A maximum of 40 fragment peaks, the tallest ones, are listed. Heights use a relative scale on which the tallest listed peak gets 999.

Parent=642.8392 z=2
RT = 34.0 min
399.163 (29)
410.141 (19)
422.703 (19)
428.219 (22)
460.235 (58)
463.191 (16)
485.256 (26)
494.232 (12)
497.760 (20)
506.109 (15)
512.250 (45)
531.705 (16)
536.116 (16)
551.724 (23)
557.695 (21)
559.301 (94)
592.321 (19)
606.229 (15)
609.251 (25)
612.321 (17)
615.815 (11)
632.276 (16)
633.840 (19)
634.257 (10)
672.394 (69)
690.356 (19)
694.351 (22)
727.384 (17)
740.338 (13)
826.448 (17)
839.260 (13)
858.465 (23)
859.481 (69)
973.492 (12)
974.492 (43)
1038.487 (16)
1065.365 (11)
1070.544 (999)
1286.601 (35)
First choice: TLPDWLVPESK (99%)
PTMs: none; Molecular formula: C60H93N13O18; Calculated mass: 1283.6762 Da; Matched intensity: 70%; Bonds covered: 7 of 10; Source protein: Endocytosis protein 3 (PDIGIT_LOCUS7117, A0A9W4UGW1); Residues: 88-98; Order taken from the database: P8-K11
Peak identities: PDW internal (399.163), y4 (460.235), LPDW internal (512.250), y5 (559.301), y10++ (592.321), precursor-H2O++ (633.840), y6 (672.394), y7 (858.465), y8 (973.492), y9 (1070.544)

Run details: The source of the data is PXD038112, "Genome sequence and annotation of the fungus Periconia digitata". In terms of species, the sample is from Periconia digitata. Digestion: trypsin. The instrument in this experiment was timsTOF Pro.